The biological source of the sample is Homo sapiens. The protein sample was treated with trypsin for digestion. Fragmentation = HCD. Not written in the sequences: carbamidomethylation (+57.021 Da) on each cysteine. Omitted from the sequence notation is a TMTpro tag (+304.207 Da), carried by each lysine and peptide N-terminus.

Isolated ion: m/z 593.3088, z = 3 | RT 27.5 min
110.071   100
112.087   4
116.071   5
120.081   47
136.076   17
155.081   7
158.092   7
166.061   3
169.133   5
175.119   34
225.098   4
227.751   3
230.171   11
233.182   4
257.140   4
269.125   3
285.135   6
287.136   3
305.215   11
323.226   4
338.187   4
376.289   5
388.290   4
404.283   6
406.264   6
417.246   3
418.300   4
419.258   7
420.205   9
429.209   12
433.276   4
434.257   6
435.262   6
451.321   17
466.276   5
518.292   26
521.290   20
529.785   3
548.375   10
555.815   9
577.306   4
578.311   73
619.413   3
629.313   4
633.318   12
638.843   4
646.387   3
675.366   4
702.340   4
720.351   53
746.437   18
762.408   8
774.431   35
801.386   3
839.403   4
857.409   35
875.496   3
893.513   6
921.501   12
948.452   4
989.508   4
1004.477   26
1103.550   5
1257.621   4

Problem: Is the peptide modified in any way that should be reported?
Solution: Yes, it carries deamidation on N9.

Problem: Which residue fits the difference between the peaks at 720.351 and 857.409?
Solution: A residue mass of 137.059, that of histidine (H), matches the observed gap of 137.058.

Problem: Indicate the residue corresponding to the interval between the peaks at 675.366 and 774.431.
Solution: The interval measures 99.065 and matches valine (V), residue mass 99.068.

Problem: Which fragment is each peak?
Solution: {"y1": 175.119, "y3": 417.246, "y4": 518.292, "y5": 633.318, "y6": 720.351, "y7": 857.409, "y7^2": 429.209, "y8": 1004.477, "y9": 1103.550, "y11": 1257.621, "y11^2": 629.313, "b1": 406.264, "b2": 521.290, "b3": 578.311, "b4": 675.366, "b5": 774.431, "b6": 921.501, "b7^2": 529.785, "y1-NH3": 158.092, "y2-NH3": 287.136, "y6-H2O": 702.340, "y7-H2O": 839.403, "y7-H2O^2": 420.205, "a5": 746.437, "internal GP": 155.081, "internal HS": 225.098, "internal FH-CO": 257.140, "internal FH": 285.135, "imm H": 110.071, "imm R-NH3": 112.087, "imm F": 120.081, "cleaved tag": 305.215}

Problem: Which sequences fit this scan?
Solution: TDGPVFHSN(+0.98)TLER, probability 99%

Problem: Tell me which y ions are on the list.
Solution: y1, y3, y4, y5, y6, y7, y8, y9 and y11.